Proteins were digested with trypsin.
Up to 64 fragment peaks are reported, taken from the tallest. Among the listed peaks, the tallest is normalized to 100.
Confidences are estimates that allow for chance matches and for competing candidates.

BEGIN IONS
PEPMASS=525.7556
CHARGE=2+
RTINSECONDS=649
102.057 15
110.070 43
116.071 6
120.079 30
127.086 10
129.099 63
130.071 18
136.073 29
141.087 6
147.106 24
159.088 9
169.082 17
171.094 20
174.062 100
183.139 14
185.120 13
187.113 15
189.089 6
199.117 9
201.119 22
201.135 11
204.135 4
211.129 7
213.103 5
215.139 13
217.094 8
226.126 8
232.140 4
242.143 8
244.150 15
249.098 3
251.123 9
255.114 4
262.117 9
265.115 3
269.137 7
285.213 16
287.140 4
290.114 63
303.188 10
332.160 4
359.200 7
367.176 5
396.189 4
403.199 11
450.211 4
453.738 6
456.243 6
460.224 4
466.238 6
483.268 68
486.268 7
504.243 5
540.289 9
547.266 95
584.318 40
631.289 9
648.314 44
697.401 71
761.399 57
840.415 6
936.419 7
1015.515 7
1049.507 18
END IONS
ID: SW(+15.99)LTPM(+15.99)GAR
Certainty: possible
Neutral mass: 1049.497 Da
Matched peaks: 217.09 y4-NH3++, 262.12 a2, 290.11 b2, 403.20 b3, 450.21 y4, 483.27 y5-CH4SO, 504.24 b4, 547.27 y5, 584.32 y6-CH4SO, 631.29 y6-NH3, 648.31 y6, 697.40 y7-CH4SO, 761.40 y7